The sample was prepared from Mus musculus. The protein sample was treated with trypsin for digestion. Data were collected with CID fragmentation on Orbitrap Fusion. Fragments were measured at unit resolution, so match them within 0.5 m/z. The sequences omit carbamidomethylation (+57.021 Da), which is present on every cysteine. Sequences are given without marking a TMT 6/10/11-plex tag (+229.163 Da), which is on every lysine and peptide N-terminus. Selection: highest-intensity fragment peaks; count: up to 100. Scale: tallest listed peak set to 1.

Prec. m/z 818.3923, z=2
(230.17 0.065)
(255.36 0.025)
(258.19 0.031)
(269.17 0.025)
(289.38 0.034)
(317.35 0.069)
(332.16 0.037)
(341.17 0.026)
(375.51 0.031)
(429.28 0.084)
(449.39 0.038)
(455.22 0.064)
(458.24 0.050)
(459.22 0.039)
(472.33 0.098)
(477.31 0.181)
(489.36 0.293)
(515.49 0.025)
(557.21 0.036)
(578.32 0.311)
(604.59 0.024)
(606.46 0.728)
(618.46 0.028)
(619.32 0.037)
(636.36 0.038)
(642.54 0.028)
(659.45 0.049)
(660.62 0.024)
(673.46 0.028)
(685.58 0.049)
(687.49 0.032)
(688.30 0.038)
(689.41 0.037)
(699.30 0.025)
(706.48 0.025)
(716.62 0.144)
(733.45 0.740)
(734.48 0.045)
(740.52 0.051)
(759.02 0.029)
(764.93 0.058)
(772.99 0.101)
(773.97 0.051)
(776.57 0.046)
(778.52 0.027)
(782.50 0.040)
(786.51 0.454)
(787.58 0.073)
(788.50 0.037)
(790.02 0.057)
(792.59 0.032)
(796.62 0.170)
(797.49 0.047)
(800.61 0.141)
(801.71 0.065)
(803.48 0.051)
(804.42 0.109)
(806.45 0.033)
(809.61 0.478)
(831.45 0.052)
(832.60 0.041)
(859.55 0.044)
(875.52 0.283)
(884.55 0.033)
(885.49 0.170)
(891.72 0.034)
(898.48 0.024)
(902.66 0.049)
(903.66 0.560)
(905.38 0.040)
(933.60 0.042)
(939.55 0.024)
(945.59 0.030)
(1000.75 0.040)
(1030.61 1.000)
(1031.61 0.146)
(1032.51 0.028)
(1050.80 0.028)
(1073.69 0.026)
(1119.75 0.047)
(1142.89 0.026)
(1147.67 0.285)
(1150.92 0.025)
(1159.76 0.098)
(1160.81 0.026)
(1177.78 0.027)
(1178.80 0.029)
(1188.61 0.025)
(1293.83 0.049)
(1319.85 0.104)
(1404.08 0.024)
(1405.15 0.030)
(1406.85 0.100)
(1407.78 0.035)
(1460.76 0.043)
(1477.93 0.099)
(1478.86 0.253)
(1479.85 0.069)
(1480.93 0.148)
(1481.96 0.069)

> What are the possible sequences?
SCEPTVPFPCGR [99%]

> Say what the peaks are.
289.38 = a1; 317.35 = b1; 449.39 = a2; 472.33 = y4-NH3; 477.31 = b2; 489.36 = y4; 578.32 = a3; 606.46 = b3; 618.46 = y5-H2O; 636.36 = y5; 733.45 = y6; 734.48 = y6 isotope; 776.57 = a5; 786.51 = b5-H2O; 787.58 = b5-H2O isotope; 804.42 = b5; 809.61 = precursor-H2O^2; 875.52 = a6; 885.49 = b6-H2O; 903.66 = b6; 933.60 = y8; 1000.75 = b7; 1030.61 = y9; 1031.61 = y9 isotope; 1147.67 = b8; 1159.76 = y10; 1160.81 = y10 isotope; 1319.85 = y11

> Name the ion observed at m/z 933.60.
m/z 933.60 is due to y8, that is, the last 8 residues (TVPFPCGR), charge 1+.

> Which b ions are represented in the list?
b1, b2, b3, b5, b6, b7 and b8.

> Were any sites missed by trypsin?
No missed cleavages.